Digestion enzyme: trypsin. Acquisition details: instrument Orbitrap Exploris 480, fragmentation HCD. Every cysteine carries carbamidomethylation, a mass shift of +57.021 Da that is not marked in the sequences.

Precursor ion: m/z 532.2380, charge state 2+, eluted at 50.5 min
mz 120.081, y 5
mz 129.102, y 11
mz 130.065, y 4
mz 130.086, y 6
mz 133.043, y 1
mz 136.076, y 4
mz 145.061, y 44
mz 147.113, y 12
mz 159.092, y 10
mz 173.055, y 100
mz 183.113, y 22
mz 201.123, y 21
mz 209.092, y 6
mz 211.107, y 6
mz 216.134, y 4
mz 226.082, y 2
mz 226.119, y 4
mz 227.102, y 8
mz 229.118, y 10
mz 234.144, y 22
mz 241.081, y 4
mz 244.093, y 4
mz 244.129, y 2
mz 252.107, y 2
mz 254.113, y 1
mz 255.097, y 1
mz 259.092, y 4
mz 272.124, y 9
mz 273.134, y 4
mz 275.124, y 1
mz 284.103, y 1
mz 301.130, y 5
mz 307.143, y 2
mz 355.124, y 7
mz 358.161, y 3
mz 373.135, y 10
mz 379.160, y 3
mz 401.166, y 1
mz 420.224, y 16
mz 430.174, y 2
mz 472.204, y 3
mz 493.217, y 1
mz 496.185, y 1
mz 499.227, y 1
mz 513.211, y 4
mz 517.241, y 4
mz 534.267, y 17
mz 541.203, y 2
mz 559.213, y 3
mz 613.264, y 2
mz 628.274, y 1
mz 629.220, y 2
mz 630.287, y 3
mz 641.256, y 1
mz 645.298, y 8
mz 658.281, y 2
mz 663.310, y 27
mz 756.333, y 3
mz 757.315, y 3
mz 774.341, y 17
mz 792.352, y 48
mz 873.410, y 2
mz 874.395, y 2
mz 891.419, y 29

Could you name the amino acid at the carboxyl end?
Residue: lysine (K).

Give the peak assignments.
129.102 y_1-H2O, 130.086 y_1-NH3, 145.061 a_1, 147.113 y_1, 159.092 Imm-W, 173.055 b_1, 201.123 internal VE-CO, 211.107 internal VE-H2O, 216.134 y_2-H2O, 226.082 internal EN-H2O, 229.118 internal VE, 234.144 y_2, 241.081 internal EE-H2O, 244.093 internal EN, 244.129 a_2, 254.113 b_2-H2O, 259.092 internal EE, 272.124 b_2, 273.134 internal NW-CO, 301.130 internal NW, 355.124 internal EEN-H2O, 358.161 internal VEE, 373.135 internal EEN, 401.166 b_3, 420.224 y_3, 430.174 internal ENW, 472.204 internal VEEN, 517.241 y_4-NH3, 534.267 y_4, 559.213 internal EENW, 645.298 y_5-H2O, 663.310 y_5, 774.341 y_6-H2O, 792.352 y_6, 873.410 y_7-H2O, 874.395 y_7-NH3, 891.419 y_7

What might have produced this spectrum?
[Carbamyl]-EVEENWSK, good

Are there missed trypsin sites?
None present.

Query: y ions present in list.
y1, y2, y3, y4, y5, y6 and y7.